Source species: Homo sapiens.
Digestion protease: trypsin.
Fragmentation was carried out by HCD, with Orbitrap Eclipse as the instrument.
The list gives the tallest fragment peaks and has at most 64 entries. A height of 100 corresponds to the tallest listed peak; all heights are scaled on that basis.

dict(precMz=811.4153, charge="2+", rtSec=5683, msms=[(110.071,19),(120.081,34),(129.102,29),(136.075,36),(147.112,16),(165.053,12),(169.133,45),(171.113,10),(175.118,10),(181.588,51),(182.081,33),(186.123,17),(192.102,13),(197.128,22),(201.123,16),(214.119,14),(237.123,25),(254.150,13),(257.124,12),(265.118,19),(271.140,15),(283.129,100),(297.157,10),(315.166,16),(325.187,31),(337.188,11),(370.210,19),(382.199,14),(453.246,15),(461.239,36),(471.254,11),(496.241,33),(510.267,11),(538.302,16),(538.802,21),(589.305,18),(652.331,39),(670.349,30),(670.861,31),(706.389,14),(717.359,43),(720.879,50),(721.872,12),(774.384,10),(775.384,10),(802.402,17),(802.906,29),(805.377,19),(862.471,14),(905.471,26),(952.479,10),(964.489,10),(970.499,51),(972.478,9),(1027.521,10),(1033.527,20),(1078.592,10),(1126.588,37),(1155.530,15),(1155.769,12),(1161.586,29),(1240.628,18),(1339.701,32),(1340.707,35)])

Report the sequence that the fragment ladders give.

With a charge of 2+, the precursor at m/z 811.4153 amounts to 1620.816 Da as a neutral molecule.

y series, reading in from the C-terminus, initial value water plus a proton (19.018):
y1 182.081: +163.063 = Y
y2 283.129: +101.048 = T
y3 382.199: +99.070 = V
y4 496.241: +114.042 = N
y? 652.331: +156.090 = tentatively R, or G + V, order unknown
y? 905.471: +253.140 = tentatively P + R, order unknown
y? 1033.527: +128.056 = Q
y? 1161.586: +128.059 = Q
MH+ exceeds the last y ion by 460.24, corresponding to an open gap

Start at 1.007 (a proton) and follow the b series from the N-terminus:
b2 265.118: +264.111 = tentatively T + Y, order unknown
b4 461.239: +196.121 = tentatively P + V, order unknown
b5 589.305: +128.066 = Q
b6 717.359: +128.054 = Q
b7 774.384: +57.025 = G
b9 970.499: +196.115 = tentatively P + V, order unknown
b10 1027.521: +57.022 = G
b11 1126.588: +99.067 = V
b12 1240.628: +114.040 = N
b13 1339.701: +99.073 = V
MH+ minus water minus the last b ion: 264.11 = tentatively T + Y, order unknown

Reading, N- to C-terminus: [264.111][196.121]QQG[196.115]GVNVTY (unresolved stretches are given as masses).

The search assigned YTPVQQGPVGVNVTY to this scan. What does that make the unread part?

Gap 264.111 -> YT (264.111)
Gap 196.121 -> PV (196.121)
Gap 196.115 -> PV (196.121)
Peptide mass: 1620.815 Da (calculated).

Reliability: very high
What each peak is: 136.08: Imm-Y, 169.13: int PV-CO, 182.08: y1, 186.12: int VN-CO, 197.13: int PV, 201.12: int VT, 214.12: int VN, 237.12: a2, 254.15: int GPV, 257.12: int QQ, 265.12: b2, 271.14: int GVN, 283.13: y2, 297.16: int NVT-H2O, 315.17: int NVT, 325.19: int PVQ, 370.21: int VGVN, 382.20: y3, 453.25: int PVQQ, 461.24: b4, 496.24: y4, 510.27: int PVQQG, 589.31: b5, 652.33: y6, 717.36: b6, 774.38: b7, 802.40: p-H2O²⁺, 802.91: p-NH3²⁺, 905.47: y9, 952.48: b9-H2O, 970.50: b9, 1027.52: b10, 1033.53: y10, 1126.59: b11, 1161.59: y11, 1240.63: b12, 1339.70: b13, 1340.71: b13 iso1